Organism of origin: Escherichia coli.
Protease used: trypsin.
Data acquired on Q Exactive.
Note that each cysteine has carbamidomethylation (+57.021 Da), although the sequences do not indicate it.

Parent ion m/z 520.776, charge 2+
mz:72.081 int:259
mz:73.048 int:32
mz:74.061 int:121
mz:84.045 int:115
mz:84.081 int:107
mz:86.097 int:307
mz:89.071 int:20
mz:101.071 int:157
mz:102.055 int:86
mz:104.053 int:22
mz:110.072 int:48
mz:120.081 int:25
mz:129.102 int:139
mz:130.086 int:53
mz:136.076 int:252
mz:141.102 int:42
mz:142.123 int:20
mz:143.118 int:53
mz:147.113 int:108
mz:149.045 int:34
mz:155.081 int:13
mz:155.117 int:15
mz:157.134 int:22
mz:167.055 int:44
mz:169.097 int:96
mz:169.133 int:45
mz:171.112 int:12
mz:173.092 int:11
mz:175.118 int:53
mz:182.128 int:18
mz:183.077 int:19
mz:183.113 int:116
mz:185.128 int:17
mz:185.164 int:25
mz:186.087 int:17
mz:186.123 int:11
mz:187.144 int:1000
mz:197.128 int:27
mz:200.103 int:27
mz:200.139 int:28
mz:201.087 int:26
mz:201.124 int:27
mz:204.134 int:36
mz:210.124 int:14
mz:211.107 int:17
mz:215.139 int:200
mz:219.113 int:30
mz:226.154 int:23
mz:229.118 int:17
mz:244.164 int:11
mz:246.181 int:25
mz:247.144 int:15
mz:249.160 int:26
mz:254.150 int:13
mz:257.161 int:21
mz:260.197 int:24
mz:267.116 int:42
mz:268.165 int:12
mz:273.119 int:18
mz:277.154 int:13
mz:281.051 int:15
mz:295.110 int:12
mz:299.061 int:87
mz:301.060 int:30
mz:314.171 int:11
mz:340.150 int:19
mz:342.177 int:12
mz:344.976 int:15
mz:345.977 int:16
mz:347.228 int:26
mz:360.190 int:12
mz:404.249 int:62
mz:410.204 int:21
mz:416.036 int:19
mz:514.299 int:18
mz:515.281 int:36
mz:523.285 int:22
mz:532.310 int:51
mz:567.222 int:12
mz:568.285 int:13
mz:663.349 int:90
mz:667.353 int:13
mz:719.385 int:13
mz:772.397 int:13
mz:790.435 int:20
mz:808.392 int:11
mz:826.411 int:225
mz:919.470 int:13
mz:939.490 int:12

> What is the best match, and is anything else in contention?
{"TLYMQGSLK": "secure"}

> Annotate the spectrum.
147.11	y1
260.20	y2
347.23	y3
404.25	y4
532.31	y5
663.35	y6
826.41	y7
939.49	y8
215.14	b2
129.10	y1-H2O
130.09	y1-NH3
514.30	y5-H2O
515.28	y5-NH3
197.13	b2-H2O
360.19	b3-H2O
74.06	a1
187.14	a2
183.11	int. SL-H2O
186.09	int. QG
201.12	int. SL
249.16	int. LY-CO
267.12	int. YM-CO
273.12	int. QGS
277.15	int. LY
295.11	int. YM
84.05	imm(Q-NH3)
84.08	imm(K-NH3)
86.10	imm(L/I)
101.07	imm(Q)
104.05	imm(M)
136.08	imm(Y)

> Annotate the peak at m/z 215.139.
The peak at m/z 215.139 comes from b2, that is, the first 2 residues (TL), charge 1+.

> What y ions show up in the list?
y1, y2, y3, y4, y5, y6, y7 and y8.